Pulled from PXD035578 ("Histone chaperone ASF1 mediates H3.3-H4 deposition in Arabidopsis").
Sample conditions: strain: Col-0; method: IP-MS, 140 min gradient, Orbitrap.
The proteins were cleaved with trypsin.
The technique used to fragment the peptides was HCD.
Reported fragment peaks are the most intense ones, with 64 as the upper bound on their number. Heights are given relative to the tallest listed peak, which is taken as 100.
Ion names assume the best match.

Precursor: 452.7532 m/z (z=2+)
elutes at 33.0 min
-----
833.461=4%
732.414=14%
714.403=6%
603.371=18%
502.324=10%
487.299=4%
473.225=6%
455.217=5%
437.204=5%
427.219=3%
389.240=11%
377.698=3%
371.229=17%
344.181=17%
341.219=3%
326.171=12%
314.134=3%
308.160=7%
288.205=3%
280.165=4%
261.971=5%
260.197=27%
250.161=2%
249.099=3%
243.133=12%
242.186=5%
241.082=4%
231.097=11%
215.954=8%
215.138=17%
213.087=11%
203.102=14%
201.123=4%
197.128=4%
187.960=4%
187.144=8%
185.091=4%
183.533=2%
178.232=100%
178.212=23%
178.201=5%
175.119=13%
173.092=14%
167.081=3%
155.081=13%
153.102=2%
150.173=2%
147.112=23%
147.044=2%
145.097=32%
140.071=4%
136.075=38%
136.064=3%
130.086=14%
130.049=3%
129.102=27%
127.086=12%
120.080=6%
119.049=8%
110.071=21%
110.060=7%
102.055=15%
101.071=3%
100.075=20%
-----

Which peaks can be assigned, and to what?
147.112  y1 +K
260.197  y2 +L
389.240  y3 +E
502.324  y4 +L
603.371  y5 +T
732.414  y6 +E
833.461  y7 +T
173.092  b2 +AT
129.102  y1-H2O
130.086  y1-NH3
242.186  y2-H2O
371.229  y3-H2O
714.403  y6-H2O
155.081  b2-H2O
145.097  a2
326.171  internal-ETL-H2O
344.181  internal-ETL
473.225  internal-ETLE
102.055  immonium E

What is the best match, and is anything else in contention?
ATETLELK
Match confidence: firm

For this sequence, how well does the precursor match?
Calculated m/z 452.7529 implies an error of +0.6 ppm.

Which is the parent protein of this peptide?
DEK domain-containing chromatin-associated protein 1 (DEK1, Q9SMM8), residues 2 to 9 (shared; other genes: 1).

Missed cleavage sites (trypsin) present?
No, none.

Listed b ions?
b2.